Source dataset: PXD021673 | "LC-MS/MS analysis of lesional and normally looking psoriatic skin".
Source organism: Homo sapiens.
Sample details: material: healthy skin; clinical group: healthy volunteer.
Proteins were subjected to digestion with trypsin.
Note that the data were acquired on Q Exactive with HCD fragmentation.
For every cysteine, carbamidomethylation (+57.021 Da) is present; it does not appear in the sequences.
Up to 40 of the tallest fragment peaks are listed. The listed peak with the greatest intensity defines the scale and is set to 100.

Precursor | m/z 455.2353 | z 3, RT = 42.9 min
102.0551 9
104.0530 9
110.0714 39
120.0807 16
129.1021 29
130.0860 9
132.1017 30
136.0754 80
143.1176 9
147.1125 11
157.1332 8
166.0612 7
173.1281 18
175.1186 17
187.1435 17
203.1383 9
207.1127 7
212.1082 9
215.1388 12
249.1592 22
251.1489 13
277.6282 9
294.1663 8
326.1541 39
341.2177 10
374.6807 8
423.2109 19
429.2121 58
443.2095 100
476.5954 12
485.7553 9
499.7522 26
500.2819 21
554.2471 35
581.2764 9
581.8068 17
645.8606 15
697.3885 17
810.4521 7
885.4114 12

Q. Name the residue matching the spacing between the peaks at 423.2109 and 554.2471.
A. The gap comes to 131.0362. The residue that fits is methionine (M), residue mass 131.0405.

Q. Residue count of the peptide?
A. Residues: 11.

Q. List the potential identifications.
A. {"RHEMPPHIYAI": "99%"}

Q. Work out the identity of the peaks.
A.
y1	132.1017
y2	203.1383
y7	810.4521
b2	294.1663
b3	423.2109
b3 2+	212.1082
b4	554.2471
b4 2+	277.6282
b5 2+	326.1541
b6 2+	374.6807
b7	885.4114
b7 2+	443.2095
b8 2+	499.7522
internal HI	251.1489
immonium E	102.0551
immonium M	104.0530
immonium H	110.0714
immonium Y	136.0754

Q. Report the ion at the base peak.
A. The peak at m/z 443.2095 is assigned to b7 2+, which represents the first 7 residues (RHEMPPH), charge 2+.

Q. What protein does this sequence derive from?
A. Myosin-10 (MYH10, P35580), residues 147 to 157 (other genes whose proteins hold it: 2).

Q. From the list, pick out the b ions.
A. b2, b3, b4, b5, b6, b7 and b8.

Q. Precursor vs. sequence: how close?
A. Expected m/z 455.2362; deviation -1.9 ppm.